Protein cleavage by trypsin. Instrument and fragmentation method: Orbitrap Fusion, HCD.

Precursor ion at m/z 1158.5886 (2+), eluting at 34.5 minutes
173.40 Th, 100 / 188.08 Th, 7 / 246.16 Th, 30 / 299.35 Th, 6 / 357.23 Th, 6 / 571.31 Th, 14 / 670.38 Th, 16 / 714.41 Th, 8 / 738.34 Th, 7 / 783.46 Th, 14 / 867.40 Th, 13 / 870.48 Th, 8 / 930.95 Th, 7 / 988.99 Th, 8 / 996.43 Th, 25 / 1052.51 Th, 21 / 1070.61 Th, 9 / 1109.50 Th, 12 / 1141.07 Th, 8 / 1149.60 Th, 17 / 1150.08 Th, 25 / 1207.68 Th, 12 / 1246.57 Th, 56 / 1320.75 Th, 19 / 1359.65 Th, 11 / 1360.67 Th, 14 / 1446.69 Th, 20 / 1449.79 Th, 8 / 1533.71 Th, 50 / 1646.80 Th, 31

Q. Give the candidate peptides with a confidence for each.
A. LVKDDVLSSIHIEEFETDAR
How sure: 99%
Competing matches: none

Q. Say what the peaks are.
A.
ion	m/z
y2	246.16
b5	571.31
b6	670.38
y6	738.34
b7	783.46
y7	867.40
b8	870.48
y16^2	930.95
y8	996.43
y18^2	1052.51
b10	1070.61
y9	1109.50
parent-18^2	1149.60
parent-17^2	1150.08
b11	1207.68
y10	1246.57
b12	1320.75
y11	1359.65
y12	1446.69
b13	1449.79
y13	1533.71
y14	1646.80

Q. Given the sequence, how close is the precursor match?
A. The theoretical m/z is 1158.5895, which gives an error of -0.8 ppm.

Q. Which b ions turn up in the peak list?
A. b5, b6, b7, b8, b10, b11, b12 and b13.